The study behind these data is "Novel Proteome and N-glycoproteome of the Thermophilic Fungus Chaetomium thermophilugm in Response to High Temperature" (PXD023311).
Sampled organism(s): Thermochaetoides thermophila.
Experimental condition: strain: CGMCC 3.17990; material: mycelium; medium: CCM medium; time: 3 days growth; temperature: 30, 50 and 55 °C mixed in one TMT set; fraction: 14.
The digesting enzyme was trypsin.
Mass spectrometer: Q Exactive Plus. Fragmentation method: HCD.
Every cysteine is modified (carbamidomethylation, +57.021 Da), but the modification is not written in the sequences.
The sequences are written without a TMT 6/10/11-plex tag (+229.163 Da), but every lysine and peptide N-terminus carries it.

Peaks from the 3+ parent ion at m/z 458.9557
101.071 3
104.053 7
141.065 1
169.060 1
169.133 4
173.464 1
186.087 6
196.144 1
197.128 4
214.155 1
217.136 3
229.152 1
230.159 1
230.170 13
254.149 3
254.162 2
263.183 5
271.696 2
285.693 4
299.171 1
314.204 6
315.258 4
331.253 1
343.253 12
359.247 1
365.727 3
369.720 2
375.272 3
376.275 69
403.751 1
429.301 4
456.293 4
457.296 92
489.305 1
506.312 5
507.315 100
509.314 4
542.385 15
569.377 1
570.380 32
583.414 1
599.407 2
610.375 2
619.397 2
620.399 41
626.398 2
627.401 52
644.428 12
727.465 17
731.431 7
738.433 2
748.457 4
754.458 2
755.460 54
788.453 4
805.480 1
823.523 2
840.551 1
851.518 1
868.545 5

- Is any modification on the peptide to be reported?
  None.

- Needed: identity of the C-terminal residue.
  The residue is lysine (K).

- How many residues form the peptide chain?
  Residue count: 8.

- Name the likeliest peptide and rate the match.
  LNLGQLMK (confidence 0.99)

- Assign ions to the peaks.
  [(101.071, "immonium Q"), (104.053, "immonium M"), (186.087, "int. GQ"), (230.170, "whole tag"), (254.162, "y2 2+"), (299.171, "int. LGQ"), (315.258, "a1"), (343.253, "b1"), (359.247, "y1-NH3"), (376.275, "y1"), (429.301, "a2"), (457.296, "b2"), (489.305, "y2-H2O"), (507.315, "y2"), (542.385, "a3"), (570.380, "b3"), (599.407, "a4"), (610.375, "b4-NH3"), (620.399, "y3"), (627.401, "b4"), (727.465, "a5"), (731.431, "y4-NH3"), (738.433, "b5-NH3"), (748.457, "y4"), (755.460, "b5"), (788.453, "y5-NH3"), (805.480, "y5"), (840.551, "a6"), (851.518, "b6-NH3"), (868.545, "b6")]

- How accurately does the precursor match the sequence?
  Expected m/z 458.9563; deviation -1.3 ppm.

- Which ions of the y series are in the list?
  y1, y2, y3, y4 and y5.

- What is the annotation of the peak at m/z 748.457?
  The ion y4 accounts for m/z 748.457: the last 4 residues (QLMK), charge 1+.

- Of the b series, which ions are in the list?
  b1, b2, b3, b4, b5 and b6.